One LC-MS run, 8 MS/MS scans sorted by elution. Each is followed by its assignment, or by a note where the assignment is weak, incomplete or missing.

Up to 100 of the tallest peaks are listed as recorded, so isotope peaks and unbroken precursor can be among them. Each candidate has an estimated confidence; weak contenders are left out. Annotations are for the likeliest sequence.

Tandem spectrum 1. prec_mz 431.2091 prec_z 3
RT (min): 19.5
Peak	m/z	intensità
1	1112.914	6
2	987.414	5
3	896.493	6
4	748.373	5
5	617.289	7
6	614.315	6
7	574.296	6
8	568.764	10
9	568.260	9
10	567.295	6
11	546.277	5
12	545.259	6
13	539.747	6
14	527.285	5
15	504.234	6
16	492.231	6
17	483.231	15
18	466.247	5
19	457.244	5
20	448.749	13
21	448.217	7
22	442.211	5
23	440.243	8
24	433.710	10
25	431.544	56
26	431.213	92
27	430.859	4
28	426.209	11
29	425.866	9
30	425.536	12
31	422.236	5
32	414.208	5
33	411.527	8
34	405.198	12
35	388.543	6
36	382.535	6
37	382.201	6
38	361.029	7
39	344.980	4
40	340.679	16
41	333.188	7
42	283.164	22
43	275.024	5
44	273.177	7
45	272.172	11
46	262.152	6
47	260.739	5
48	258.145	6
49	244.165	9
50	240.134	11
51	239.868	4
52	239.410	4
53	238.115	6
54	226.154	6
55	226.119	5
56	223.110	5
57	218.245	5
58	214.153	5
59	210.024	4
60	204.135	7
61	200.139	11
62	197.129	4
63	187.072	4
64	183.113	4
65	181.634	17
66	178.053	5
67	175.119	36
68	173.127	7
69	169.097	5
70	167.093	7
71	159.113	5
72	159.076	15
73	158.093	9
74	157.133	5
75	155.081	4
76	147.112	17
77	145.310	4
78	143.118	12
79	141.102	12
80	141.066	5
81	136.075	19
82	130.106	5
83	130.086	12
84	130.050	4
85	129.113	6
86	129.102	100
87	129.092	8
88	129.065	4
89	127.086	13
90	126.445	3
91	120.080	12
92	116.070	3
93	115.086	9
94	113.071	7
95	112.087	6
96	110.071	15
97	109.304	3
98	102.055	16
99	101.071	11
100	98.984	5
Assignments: 175.119 = y1; 262.152 = y2; 283.164 = y4 2+; 340.679 = y5 2+; 405.198 = y6 2+; 539.747 = y8 2+; 568.260 = y9 2+; 483.231 = b4; 158.093 = y1-NH3; 129.113 = a1; 425.536 = precursor-NH3 3+; 102.055 = Imm-E; 112.087 = Imm-R-NH3; 120.080 = Imm-F; 425.866 = precursor-NH3 3+ isotope; 568.764 = y9 2+ isotope
Possible sequences:
1. RGPD[+57.0215]EDRFSR (confidence 45%)
2. RGPDE[+57.0215]DRFSR (confidence 15%)
3. [+57.0215]-RGPDEDRFSR (confidence 10%)
4. something unlisted (confidence 30%)
Too few site-determining ions to place the modification firmly.

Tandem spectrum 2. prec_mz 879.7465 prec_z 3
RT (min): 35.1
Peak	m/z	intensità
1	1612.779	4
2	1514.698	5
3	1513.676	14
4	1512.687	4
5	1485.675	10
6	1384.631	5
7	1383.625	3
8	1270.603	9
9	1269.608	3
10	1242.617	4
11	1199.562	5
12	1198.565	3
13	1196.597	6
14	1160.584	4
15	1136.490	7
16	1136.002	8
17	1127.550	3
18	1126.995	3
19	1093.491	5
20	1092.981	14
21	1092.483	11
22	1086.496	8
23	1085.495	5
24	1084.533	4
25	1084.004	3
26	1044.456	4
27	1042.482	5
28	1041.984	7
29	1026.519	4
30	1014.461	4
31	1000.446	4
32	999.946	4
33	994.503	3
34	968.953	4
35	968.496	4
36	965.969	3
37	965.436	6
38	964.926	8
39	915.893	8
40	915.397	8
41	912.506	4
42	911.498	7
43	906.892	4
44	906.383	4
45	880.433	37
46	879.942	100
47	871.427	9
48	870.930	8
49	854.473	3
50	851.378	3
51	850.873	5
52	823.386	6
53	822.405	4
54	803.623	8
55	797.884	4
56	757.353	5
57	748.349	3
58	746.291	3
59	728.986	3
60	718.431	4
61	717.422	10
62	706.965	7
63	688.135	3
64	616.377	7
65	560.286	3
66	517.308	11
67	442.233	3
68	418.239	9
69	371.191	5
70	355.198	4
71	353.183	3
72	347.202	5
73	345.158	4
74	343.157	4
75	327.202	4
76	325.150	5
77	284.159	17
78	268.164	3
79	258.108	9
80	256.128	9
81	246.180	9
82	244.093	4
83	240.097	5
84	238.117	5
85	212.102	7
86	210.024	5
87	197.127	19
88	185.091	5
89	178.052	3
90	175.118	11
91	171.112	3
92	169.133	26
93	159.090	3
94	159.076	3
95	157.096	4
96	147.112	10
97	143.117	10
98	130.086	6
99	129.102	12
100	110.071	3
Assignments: 175.118 = y1; 347.202 = y3; 418.239 = y4; 517.308 = y5; 616.377 = y6; 717.422 = y7; 854.473 = y8; 911.498 = y9; 1026.519 = y10; 1270.603 = y12; 850.873 = y15 2+; 915.397 = y16 2+; 964.926 = y17 2+; 1092.483 = y20 2+; 1136.002 = y21 2+; 171.112 = b2; 268.164 = b3; 906.383 = y16-H2O 2+; 1126.995 = y21-H2O 2+; 143.117 = a2; 238.117 = internal PSA-H2O; 256.128 = internal PSA; 284.159 = internal PVS; 343.157 = internal SPSA; 355.198 = internal PSAV; 371.191 = internal VSPS; 110.071 = Imm-H; 718.431 = y7 isotope; 851.378 = y15 2+ isotope; 906.892 = y16-H2O 2+ isotope; 912.506 = y9 isotope; 915.893 = y16 2+ isotope; 965.436 = y17 2+ isotope; 1092.981 = y20 2+ isotope; 1093.491 = y20 2+ 2nd isotope
Possible sequences:
1. AVPVSPSAVEED[+57.0215]EDEDGHTVVATAR (confidence 20%)
2. AVPVSPSAVEEDE[+57.0215]DEDGHTVVATAR (confidence 20%)
3. AVPVSPSAVEE[+57.0215]DEDEDGHTVVATAR (confidence 20%)
4. something unlisted (confidence 40%)
Too few site-determining ions to place the modification firmly.

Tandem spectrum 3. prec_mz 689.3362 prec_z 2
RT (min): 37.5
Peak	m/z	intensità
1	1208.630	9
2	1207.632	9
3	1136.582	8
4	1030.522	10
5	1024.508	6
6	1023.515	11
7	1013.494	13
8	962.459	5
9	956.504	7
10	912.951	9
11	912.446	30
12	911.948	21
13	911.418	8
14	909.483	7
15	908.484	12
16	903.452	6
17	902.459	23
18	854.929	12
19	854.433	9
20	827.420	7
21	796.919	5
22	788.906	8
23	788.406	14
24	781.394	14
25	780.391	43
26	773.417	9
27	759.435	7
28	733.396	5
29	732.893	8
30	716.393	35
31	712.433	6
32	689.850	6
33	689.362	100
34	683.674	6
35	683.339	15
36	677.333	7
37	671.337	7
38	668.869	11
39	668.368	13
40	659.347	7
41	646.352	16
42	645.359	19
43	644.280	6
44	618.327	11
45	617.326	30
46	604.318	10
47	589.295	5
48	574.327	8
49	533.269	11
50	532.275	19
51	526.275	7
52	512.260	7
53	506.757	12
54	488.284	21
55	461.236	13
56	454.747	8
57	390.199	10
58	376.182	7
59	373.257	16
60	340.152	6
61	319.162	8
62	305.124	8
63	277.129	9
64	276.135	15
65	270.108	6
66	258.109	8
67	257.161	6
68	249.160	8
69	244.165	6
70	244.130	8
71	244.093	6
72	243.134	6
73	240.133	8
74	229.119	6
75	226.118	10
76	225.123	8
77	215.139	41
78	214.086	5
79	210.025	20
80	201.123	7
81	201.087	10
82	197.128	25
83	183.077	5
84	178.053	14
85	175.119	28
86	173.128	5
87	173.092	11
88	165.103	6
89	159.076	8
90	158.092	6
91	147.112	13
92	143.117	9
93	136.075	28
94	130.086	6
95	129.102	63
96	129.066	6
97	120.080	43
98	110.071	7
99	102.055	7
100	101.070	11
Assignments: 147.112 = y1; 319.162 = y3; 390.199 = y4; 461.236 = y5; 532.275 = y6; 645.359 = y7; 716.393 = y8; 902.459 = y9; 1030.522 = y10; 589.295 = y11 2+; 201.087 = b2; 129.102 = y1-H2O; 130.086 = y1-NH3; 244.130 = y2-H2O; 1013.494 = y10-NH3; 506.757 = y10-H2O 2+; 183.077 = b2-H2O; 102.055 = a1; 173.092 = a2; 244.093 = internal AGD; 101.070 = Imm-Q; 120.080 = Imm-F
Possible sequences:
1. EAFQE[+57.0215]ALAAAGDK (confidence 75%)
2. something unlisted (confidence 25%)

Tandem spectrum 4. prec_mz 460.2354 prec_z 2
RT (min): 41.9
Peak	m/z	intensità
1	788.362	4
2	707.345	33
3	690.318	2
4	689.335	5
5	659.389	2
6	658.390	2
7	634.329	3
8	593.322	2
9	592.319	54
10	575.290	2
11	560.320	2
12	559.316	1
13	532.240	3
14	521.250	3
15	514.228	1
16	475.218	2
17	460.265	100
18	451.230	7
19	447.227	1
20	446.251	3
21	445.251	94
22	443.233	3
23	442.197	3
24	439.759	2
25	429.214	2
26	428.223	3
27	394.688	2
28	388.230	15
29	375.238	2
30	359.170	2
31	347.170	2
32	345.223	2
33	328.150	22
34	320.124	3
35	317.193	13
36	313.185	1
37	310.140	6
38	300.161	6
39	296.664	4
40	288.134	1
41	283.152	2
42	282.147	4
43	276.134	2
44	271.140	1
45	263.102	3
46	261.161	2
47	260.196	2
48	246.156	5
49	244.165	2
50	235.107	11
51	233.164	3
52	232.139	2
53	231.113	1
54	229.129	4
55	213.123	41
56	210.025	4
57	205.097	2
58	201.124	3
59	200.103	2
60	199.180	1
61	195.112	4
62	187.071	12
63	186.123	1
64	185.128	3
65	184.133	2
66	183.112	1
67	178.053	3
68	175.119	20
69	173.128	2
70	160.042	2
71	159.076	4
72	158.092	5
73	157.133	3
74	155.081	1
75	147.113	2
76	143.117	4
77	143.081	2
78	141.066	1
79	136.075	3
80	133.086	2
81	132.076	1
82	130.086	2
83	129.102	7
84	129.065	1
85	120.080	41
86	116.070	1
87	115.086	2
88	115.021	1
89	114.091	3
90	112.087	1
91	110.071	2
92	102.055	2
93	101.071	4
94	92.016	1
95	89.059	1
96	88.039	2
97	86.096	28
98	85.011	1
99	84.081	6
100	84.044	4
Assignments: 175.119 = y1; 246.156 = y2; 317.193 = y3; 388.230 = y4; 445.251 = y5; 592.319 = y6; 296.664 = y6 2+; 707.345 = y7; 213.123 = b2; 328.150 = b3; 475.218 = b4; 532.240 = b5; 158.092 = y1-NH3; 229.129 = y2-NH3; 428.223 = y5-NH3; 575.290 = y6-NH3; 689.335 = y7-H2O; 690.318 = y7-NH3; 195.112 = b2-H2O; 310.140 = b3-H2O; 514.228 = b5-H2O; 114.091 = a1; 185.128 = a2; 451.230 = precursor-H2O 2+; 101.071 = internal GA-CO; 115.086 = internal AA-CO; 129.065 = internal GA; 143.081 = internal AA; 159.076 = internal AD-CO; 187.071 = internal AD; 200.103 = internal GAA; 205.097 = internal FG; 235.107 = internal DF-CO; 263.102 = internal DF; 271.140 = internal GAAA; 276.134 = internal FGA; 320.124 = internal DFG; 347.170 = internal FGAA; 86.096 = Imm-L/I; 88.039 = Imm-D; 112.087 = Imm-R-NH3; 120.080 = Imm-F; 446.251 = y5 isotope; 593.322 = y6 isotope
Possible sequences:
1. [+27.9949]-IADFGAAAR (confidence 70%)
2. something unlisted (confidence 30%)

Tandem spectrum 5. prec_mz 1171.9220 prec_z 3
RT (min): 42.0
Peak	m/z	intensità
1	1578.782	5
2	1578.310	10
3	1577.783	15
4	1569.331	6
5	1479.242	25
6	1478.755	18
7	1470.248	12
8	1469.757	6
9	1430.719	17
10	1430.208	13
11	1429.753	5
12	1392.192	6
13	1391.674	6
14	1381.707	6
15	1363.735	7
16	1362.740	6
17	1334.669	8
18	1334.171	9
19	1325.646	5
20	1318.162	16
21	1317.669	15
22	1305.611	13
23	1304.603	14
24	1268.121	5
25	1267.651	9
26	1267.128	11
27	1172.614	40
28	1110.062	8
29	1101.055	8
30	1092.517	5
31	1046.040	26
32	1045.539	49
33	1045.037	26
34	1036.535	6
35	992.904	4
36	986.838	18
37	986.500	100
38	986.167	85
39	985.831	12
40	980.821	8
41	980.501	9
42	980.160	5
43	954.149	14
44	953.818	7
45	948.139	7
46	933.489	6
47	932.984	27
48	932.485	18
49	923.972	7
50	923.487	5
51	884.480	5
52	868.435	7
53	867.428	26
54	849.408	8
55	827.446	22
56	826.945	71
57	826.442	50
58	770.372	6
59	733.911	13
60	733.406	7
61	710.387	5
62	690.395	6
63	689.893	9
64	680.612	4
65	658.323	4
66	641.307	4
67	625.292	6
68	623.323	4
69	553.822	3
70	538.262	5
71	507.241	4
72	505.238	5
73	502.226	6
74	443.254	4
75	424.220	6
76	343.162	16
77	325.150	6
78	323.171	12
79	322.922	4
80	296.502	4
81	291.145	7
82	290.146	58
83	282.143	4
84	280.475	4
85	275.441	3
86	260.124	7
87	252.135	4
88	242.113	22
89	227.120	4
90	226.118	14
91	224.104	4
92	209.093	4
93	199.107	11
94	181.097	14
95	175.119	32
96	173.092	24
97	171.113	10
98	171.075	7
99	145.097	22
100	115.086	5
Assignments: 175.119 = y1; 290.146 = y2; 502.226 = y4; 658.323 = y5; 689.893 = y12 2+; 733.406 = y13 2+; 826.442 = y15 2+; 932.485 = y17 2+; 1045.037 = y19 2+; 173.092 = b2; 260.124 = b3; 923.972 = y17-NH3 2+; 1101.055 = y20-NH3 2+; 242.113 = b3-H2O; 343.162 = b4-H2O; 145.097 = a2; 323.171 = internal PPQ; 424.220 = internal TPPQ; 538.262 = internal PPQTGG; 690.395 = y12 2+ isotope; 826.945 = y15 2+ isotope; 827.446 = y15 2+ 2nd isotope; 932.984 = y17 2+ isotope; 933.489 = y17 2+ 2nd isotope; 1045.539 = y19 2+ isotope; 1046.040 = y19 2+ 2nd isotope
Possible sequences:
1. TASTPTPPQTGGSLEPQPN[+0.9840]GESPQVAVIIRPDDR (confidence 40%)
2. something unlisted (confidence 60%)

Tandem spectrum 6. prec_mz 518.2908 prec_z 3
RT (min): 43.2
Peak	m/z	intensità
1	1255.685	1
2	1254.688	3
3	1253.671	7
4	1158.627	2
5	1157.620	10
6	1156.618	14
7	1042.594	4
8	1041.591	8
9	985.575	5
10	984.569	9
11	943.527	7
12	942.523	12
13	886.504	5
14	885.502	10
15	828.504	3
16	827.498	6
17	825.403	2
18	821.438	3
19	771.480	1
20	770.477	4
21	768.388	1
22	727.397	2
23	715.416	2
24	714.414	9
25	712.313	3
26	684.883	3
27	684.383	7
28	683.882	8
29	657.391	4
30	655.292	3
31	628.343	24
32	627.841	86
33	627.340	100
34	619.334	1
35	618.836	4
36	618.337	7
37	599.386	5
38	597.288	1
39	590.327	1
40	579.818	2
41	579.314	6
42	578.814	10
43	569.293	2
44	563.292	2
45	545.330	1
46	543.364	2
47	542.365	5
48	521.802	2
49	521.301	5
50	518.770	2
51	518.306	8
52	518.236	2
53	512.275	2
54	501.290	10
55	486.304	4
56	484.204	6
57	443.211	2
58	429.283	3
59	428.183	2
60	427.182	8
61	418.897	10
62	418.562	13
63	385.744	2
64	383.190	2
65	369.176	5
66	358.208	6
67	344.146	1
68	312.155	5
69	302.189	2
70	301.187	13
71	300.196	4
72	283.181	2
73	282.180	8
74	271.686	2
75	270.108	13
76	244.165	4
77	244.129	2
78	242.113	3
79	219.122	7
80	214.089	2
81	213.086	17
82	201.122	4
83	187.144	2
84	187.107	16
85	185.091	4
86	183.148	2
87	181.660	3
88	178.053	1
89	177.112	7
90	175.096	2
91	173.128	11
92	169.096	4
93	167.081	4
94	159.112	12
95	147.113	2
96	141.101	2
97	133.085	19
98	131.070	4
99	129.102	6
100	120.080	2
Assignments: none
Possible sequences: not identified

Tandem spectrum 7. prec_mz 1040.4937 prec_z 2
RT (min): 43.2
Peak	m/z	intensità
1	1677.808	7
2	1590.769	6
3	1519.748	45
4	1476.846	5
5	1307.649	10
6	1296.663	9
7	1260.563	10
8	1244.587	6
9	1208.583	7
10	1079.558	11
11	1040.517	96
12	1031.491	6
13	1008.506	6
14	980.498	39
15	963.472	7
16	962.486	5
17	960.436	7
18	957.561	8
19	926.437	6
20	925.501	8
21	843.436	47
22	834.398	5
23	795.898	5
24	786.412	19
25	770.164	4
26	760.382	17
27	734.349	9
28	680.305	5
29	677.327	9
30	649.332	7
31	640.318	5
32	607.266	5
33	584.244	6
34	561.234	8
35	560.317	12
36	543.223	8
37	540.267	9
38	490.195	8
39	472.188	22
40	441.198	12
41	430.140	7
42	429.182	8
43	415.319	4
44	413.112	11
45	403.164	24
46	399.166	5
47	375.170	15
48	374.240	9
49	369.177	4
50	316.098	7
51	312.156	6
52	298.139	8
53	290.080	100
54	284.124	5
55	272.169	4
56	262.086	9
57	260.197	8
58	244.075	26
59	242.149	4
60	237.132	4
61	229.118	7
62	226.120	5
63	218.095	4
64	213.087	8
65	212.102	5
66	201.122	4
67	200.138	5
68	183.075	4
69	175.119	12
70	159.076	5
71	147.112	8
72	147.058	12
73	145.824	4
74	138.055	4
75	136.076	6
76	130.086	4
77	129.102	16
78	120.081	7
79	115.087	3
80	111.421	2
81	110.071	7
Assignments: 147.112 = y1; 260.197 = y2; 374.240 = y3; 560.317 = y4; 786.412 = y6; 843.436 = y7; 980.498 = y8; 1079.558 = y9; 1208.583 = y10; 1307.649 = y11; 1519.748 = y13; 760.382 = y13 2+; 1590.769 = y14; 795.898 = y14 2+; 1677.808 = y15; 290.080 = b2; 403.164 = b3; 490.195 = b4; 561.234 = b5; 129.102 = y1-H2O; 130.086 = y1-NH3; 962.486 = y8-H2O; 963.472 = y8-NH3; 472.188 = b4-H2O; 543.223 = b5-H2O; 147.058 = a1; 262.086 = a2; 375.170 = a3; 1031.491 = precursor-H2O 2+; 159.076 = internal SA; 201.122 = internal IS; 213.087 = internal PD; 229.118 = internal DI; 237.132 = internal VH; 284.124 = internal APD; 312.156 = internal PDV; 441.198 = internal PDVE; 540.267 = internal PDVEV; 677.327 = internal PDVEVH; 110.071 = Imm-H
Possible sequences:
1. [+43.0058]-MDISAPDVEVHGPEWNLK (confidence 85%)
2. something unlisted (confidence 15%)
Mods: carbamylation on the N-terminus
Molecular formula: C91H138N24O30S
Taxon: Mus musculus

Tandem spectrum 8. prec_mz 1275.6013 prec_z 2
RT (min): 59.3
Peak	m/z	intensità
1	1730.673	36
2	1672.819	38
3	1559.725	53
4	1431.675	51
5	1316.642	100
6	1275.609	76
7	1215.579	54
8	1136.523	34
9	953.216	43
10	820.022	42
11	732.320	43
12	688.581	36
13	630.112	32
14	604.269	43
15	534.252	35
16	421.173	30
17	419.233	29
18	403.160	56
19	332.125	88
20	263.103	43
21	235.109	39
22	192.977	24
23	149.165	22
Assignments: 604.269 = y4; 732.320 = y5; 1215.579 = y9; 1316.642 = y10; 1431.675 = y11; 1559.725 = y12; 1672.819 = y13; 263.103 = b2; 421.173 = b4; 534.252 = b5; 332.125 = b3-H2O; 403.160 = b4-H2O; 235.109 = a2; 1275.609 = precursor 2+
Possible sequences:
1. DFSALESQLQDTQELLQE[+57.0215]ENR (confidence 35%)
2. DFSALESQLQDTQELLQEE[+57.0215]NR (confidence 35%)
3. something unlisted (confidence 30%)
Too few site-determining ions to place the modification firmly.

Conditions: This one is from Mus musculus. Enzyme: trypsin. How were the spectra acquired? On Orbitrap Eclipse, using HCD.